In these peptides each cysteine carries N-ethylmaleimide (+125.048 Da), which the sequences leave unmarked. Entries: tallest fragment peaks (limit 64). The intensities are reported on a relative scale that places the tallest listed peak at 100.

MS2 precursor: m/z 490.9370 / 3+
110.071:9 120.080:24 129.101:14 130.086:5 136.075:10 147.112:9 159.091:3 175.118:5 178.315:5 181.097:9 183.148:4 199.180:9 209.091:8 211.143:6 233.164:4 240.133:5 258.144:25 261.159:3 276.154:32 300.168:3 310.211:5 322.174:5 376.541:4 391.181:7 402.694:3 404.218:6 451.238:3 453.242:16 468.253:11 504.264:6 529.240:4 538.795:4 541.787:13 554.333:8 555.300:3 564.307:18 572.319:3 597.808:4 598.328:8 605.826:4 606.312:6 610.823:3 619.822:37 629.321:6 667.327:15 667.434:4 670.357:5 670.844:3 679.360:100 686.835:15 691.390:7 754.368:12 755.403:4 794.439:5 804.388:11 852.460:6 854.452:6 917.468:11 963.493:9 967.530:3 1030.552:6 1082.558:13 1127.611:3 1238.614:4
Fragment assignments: H immonium 110.071; F immonium 120.080; y1-H2O 129.101; y1-NH3 130.086; Y immonium 136.075; y1 147.112; internal T[Dehydrated]P 181.097; internal PI-CO 183.148; internal PI 211.143; a2 233.164; y2-H2O 258.144; b2 261.159; y2 276.154; y9+++ 376.541; y3 391.181; y6++ 402.694; y10+++ 404.218; y11+++ 453.242; y4 504.264; internal HYID 529.240; b5 554.333; y9-H2O++ 555.300; y9++ 564.307; b10++ 598.328; y10++ 605.826; y5 667.327; y11-H2O++ 670.357; y11-NH3++ 670.844; y11++ 679.360; y6 804.388; y7 917.468; b8 967.530; y8 1030.552; y9 1127.611
Leading candidate: IFT[Dehydrated]PILHYIDEK (confidence 90%)
Mods: dehydration on T3
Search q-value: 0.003
Neutral mass: 1469.789 Da
Order taken from the database: none

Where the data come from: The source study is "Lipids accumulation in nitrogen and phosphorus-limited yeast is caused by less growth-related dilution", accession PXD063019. The study's record names Yarrowia lipolytica and Rhodotorula toruloides. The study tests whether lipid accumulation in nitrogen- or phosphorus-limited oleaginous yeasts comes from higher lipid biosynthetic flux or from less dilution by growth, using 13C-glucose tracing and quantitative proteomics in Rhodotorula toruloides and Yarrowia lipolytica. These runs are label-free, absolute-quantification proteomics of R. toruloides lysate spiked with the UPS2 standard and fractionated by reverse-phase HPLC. Experimental condition: strain: IFO0880; material: cells; method: label-free data-dependent acquisition, Orbitrap Fusion Lumos. The protease used was trypsin. Fragmentation was done with HCD.